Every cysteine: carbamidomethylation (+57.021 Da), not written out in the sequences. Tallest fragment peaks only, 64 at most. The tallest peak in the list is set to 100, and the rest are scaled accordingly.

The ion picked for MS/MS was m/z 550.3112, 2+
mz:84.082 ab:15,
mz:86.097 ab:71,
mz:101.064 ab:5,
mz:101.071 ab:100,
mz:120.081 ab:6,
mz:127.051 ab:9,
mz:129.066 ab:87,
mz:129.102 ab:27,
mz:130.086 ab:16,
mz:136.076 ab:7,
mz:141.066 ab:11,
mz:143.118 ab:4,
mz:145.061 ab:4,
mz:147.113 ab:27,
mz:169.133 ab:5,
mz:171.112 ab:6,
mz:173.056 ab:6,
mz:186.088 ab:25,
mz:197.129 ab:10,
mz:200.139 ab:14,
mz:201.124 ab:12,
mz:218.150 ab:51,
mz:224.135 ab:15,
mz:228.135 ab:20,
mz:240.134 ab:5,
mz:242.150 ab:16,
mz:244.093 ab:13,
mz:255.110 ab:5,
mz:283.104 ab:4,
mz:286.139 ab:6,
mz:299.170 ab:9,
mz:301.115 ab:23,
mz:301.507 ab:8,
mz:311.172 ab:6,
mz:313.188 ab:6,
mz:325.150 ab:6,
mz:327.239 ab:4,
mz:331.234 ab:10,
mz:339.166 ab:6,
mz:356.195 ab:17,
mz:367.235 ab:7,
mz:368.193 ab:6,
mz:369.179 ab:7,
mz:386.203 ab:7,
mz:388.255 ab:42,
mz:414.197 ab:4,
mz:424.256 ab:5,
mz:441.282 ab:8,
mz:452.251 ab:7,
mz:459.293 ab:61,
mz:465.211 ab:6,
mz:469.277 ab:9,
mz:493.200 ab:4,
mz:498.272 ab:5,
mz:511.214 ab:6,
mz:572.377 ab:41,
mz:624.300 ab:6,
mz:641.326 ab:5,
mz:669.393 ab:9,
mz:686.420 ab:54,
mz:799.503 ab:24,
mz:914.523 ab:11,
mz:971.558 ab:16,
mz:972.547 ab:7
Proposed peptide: GAGDLNLAGIAK (prob. 99%)
Mods: none
Formula: C47H82N14O16
Calculated monoisotopic mass: 1098.6033 Da
Error: +4.1 ppm
Bonds covered: 10 of 11
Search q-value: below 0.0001
Source protein: Dihydrolipoamide acetyltransferase component of pyruvate dehydrogenase complex (sucB, A0ABY6I6W8)
Protein's organism: Streptomyces peucetius
Peak identities: 84.082: imm. K-NH3, 86.097: imm. L/I, 101.071: a2, 129.066: b2, 129.102: y1-H2O, 130.086: y1-NH3, 143.118: internal GI-CO, 145.061: internal GD-CO, 147.113: y1, 171.112: internal GI, 173.056: internal GD, 186.088: b3, 200.139: y2-H2O, 201.124: y2-NH3, 218.150: y2, 228.135: internal LN, 242.150: internal LAG, 244.093: internal AGD, 283.104: b4-H2O, 286.139: internal GDL, 299.170: internal NLA, 301.115: b4, 313.188: internal AGIA, 331.234: y3, 356.195: internal NLAG, 386.203: a5, 388.255: y4, 414.197: b5, 459.293: y5, 511.214: b6-NH3, 572.377: y6, 624.300: b7-NH3, 641.326: b7, 669.393: y7-NH3, 686.420: y7, 799.503: y8, 914.523: y9, 971.558: y10

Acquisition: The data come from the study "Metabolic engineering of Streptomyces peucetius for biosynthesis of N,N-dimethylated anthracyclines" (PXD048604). The biological source of the sample is Streptomyces peucetius subsp. caesius. Digestion enzyme: trypsin. Instrument: Q Exactive HF; fragmentation: HCD.